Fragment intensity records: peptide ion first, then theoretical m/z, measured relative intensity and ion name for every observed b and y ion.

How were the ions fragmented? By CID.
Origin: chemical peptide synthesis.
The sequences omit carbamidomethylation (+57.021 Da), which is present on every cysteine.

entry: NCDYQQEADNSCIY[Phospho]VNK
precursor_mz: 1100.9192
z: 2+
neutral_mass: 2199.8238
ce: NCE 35
mz_values: [360.224,390.108,539.225,553.171,603.254,632.257,681.230,716.338,809.288,824.837,876.369,906.369,938.331,963.401,963.882,1009.368,1043.898,1077.443,1124.395,1192.470,1238.438,1263.508,1325.470,1392.550,1485.500,1520.609,1598.585,1648.667,1811.731,1841.614,1926.758,1940.683]
intensity_values: [22,13,2,21,100,2,24,22,29,6,29,17,50,59,39,35,16,58,28,78,21,92,19,35,16,6,37,3,10,26,6,24]
ann: ["y(3)","b(3)","y(8) 2+","b(4)","y(4)","y(10) 2+","b(5)","y(5)","b(6)","y(13) 2+","y(6)","y(14) 2+","b(7)","y(7)","y(15) 2+","b(8)","y(16) 2+","y(8)","b(9)","y(9)","b(10)","y(10)","b(11)","y(11)","b(12)","y(12)","b(13)","y(13)","y(14)","b(14)","y(15)","b(15)"]

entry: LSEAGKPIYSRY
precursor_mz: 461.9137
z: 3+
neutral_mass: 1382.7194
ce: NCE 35
mz_values: [182.081,201.123,294.642,330.166,398.732,399.711,401.203,425.214,492.269,527.788,588.278,592.309,635.825,798.414]
intensity_values: [1,14,2,2,2,7,5,3,15,24,6,100,72,5]
ann: ["y(1)","b(2)","y(4) 2+","b(3)","b(8) 2+","y(6) 2+","b(4)","y(3)","y(8) 2+","y(9) 2+","y(4)","y(10) 2+","y(11) 2+","y(6)"]

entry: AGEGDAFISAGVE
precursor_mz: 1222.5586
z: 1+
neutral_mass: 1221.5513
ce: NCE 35
mz_values: [430.157,462.219,501.194,575.304,648.262,722.372,761.346,793.409,848.378,919.416,976.437,1075.505,1094.500,1151.521]
intensity_values: [3,1,3,8,13,3,40,3,10,27,20,100,4,2]
ann: ["b(5)","y(5)","b(6)","y(6)","b(7)","y(7)","b(8)","y(8)","b(9)","b(10)","b(11)","b(12)","y(11)","y(12)"]

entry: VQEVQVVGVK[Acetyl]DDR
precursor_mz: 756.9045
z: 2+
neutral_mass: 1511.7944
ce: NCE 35
mz_values: [228.134,290.146,357.177,405.173,456.245,529.285,554.822,575.278,578.820,584.304,643.341,674.347,683.372,707.370,731.368,782.441,830.437,839.462,929.505,938.531,1057.564,1108.636,1156.632,1223.663,1285.675,1338.690]
intensity_values: [4,5,14,8,15,1,13,41,9,9,15,13,32,4,100,34,60,10,29,31,39,10,23,6,26,2]
ann: ["b(2)","y(2)","b(3)","y(3)","b(4)","y(9) 2+","b(10) 2+","y(4)","y(10) 2+","b(5)","y(11) 2+","y(5)","b(6)","y(12) 2+","y(6)","b(7)","y(7)","b(8)","y(8)","b(9)","y(9)","b(10)","y(10)","b(11)","y(11)","b(12)"]

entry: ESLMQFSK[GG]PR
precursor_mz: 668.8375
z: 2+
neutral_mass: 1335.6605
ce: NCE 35
mz_values: [217.082,272.172,330.166,438.738,461.206,504.258,514.310,560.800,589.265,601.342,604.316,736.333,748.410,823.365,876.469,1007.509,1065.503,1120.593,1162.556]
intensity_values: [1,94,14,5,7,20,50,21,16,88,6,15,100,9,70,25,55,1,1]
ann: ["b(2)","y(2)","b(3)","y(6) 2+","b(4)","y(7) 2+","y(3)","y(8) 2+","b(5)","y(4)","y(9) 2+","b(6)","y(5)","b(7)","y(6)","y(7)","b(8)","y(8)","b(9)"]

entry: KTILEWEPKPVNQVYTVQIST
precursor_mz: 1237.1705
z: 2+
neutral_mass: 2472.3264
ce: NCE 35
mz_values: [448.240,456.318,585.361,771.440,811.420,900.483,913.496,964.020,997.535,1009.515,1013.554,1038.547,1077.583,1122.599,1125.630,1134.125,1177.641,1321.751,1348.711,1435.794,1563.853,1573.858,1662.921,1702.901,1825.985,1888.980,1927.032]
intensity_values: [2,1,4,8,2,26,4,3,2,1,30,2,47,1,33,100,34,5,3,3,3,17,11,3,7,3,3]
ann: ["y(4)","b(4)","b(5)","b(6)","y(7)","b(7)","b(15) 2+","b(16) 2+","b(8)","y(17) 2+","b(17) 2+","y(9)","b(18) 2+","y(19) 2+","b(9)","b(19) 2+","b(20) 2+","b(11)","y(12)","b(12)","b(13)","y(14)","b(14)","y(15)","b(15)","y(16)","b(16)"]

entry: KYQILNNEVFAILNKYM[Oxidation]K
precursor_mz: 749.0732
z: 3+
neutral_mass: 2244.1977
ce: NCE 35
mz_values: [229.109,292.166,293.157,294.148,350.178,406.720,420.224,437.743,457.212,463.262,498.781,502.264,533.308,551.798,572.315,585.307,621.849,625.332,646.392,660.851,686.371,699.349,717.393,760.435,773.935,800.414,812.433,830.956,856.956,874.478,895.004,913.498,925.518,976.536,977.527,996.555,1003.521,1050.053,1059.059,1102.589,1143.623,1242.692,1249.658,1320.695,1371.734,1433.779,1485.777,1546.863]
intensity_values: [1,7,1,9,3,50,10,3,23,11,20,21,4,10,16,17,11,37,7,15,10,68,20,18,6,100,70,6,89,13,6,2,38,15,4,44,35,27,8,21,41,6,6,11,3,8,1,3]
ann: ["y(3) 2+","b(2)","y(4) 2+","y(2)","y(5) 2+","y(6) 2+","b(3)","b(7) 2+","y(3)","y(7) 2+","y(8) 2+","b(8) 2+","b(4)","b(9) 2+","y(9) 2+","y(4)","y(10) 2+","b(10) 2+","b(5)","b(11) 2+","y(11) 2+","y(5)","b(12) 2+","b(6)","b(13) 2+","y(13) 2+","y(6)","b(14) 2+","y(14) 2+","b(7)","b(15) 2+","y(15) 2+","y(7)","b(16) 2+","y(16) 2+","y(8)","b(8)","b(17) 2+","y(17) 2+","b(9)","y(9)","y(10)","b(10)","b(11)","y(11)","b(12)","y(12)","b(13)"]

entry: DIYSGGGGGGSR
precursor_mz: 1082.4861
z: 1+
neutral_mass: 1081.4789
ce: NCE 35
mz_values: [490.237,547.258,604.280,691.312,854.375,967.459]
intensity_values: [1,1,2,3,4,100]
ann: ["y(6)","y(7)","y(8)","y(9)","y(10)","y(11)"]

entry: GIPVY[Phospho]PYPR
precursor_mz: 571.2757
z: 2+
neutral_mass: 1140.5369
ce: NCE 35
mz_values: [486.223,532.288,610.264,775.317,971.439]
intensity_values: [100,3,2,1,2]
ann: ["y(7) 2+","y(4)","b(5)","y(5)","y(7)"]

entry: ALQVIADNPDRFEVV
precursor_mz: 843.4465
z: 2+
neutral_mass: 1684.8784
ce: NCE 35
mz_values: [412.255,493.266,525.340,596.377,597.317,670.852,711.404,735.373,784.907,807.928,825.446,861.446,975.489,1090.516,1161.553,1193.627,1274.638,1340.696,1469.738]
intensity_values: [2,1,2,2,6,5,3,78,100,1,4,4,2,2,3,10,1,3,12]
ann: ["b(4)","y(4)","b(5)","b(6)","b(11) 2+","b(12) 2+","b(7)","b(13) 2+","b(14) 2+","y(14) 2+","b(8)","y(7)","y(8)","y(9)","y(10)","b(11)","y(11)","b(12)","b(13)"]

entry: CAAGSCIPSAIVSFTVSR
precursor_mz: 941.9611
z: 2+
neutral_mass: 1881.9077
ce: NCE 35
mz_values: [303.112,462.267,607.196,609.336,696.367,720.280,790.909,795.436,817.333,826.427,904.365,908.520,975.402,979.557,1066.589,1088.486,1163.642,1187.555,1274.587,1276.726,1421.655,1436.757,1523.789,1580.810,1621.771,1651.847]
intensity_values: [2,4,2,3,15,17,1,13,3,4,2,9,3,3,3,5,100,8,1,10,3,7,3,5,1,1]
ann: ["b(3)","y(4)","b(6)","y(5)","y(6)","b(7)","y(15) 2+","y(7)","b(8)","y(16) 2+","b(9)","y(8)","b(10)","y(9)","y(10)","b(11)","y(11)","b(12)","b(13)","y(12)","b(14)","y(13)","y(14)","y(15)","b(16)","y(16)"]